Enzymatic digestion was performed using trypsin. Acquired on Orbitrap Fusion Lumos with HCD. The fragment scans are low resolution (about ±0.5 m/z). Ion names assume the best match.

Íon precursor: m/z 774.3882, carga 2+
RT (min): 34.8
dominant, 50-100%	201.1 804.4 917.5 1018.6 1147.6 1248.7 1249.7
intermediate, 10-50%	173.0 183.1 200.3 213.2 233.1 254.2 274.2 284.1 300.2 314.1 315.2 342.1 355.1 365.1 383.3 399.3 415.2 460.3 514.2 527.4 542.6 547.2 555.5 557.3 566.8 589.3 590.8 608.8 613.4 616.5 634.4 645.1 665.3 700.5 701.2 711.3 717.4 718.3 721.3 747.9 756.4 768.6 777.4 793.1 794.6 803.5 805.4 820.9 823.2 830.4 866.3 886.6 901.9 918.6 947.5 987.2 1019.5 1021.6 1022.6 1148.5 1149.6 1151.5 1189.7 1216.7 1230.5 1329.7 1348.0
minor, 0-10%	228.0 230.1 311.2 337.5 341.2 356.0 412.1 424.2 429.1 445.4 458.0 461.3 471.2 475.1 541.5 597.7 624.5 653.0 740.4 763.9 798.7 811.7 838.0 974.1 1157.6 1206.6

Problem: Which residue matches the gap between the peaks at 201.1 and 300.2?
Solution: The gap comes to 99.1. The residue that fits is valine (V), residue mass 99.1.

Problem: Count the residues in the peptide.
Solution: It contains 13 residues.

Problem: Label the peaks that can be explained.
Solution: 274.2 (y2+ +VR); 460.3 (y3+ +W); 589.3 (y4+ +E); 717.4 (y5+ +Q); 804.4 (y6+ +S); 917.5 (y7+ +L); 1018.6 (y8+ +T); 1147.6 (y9+ +E); 1248.7 (y10+ +T); 201.1 (b2+ +EA); 300.2 (b3+ +V); 1329.7 (y11-H2O+); 183.1 (b2-H2O+); 383.3 (b4-H2O+); 613.4 (b6-H2O+); 918.6 (y7+ 13C); 1019.5 (y8+ 13C); 1148.5 (y9+ 13C); 1249.7 (y10+ 13C)

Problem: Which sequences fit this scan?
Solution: EAVTETLSQEWVR
How sure: firm
Not ruled out: none found

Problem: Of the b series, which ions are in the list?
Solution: b2 and b3.

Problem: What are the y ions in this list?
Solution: y2, y3, y4, y5, y6, y7, y8, y9 and y10.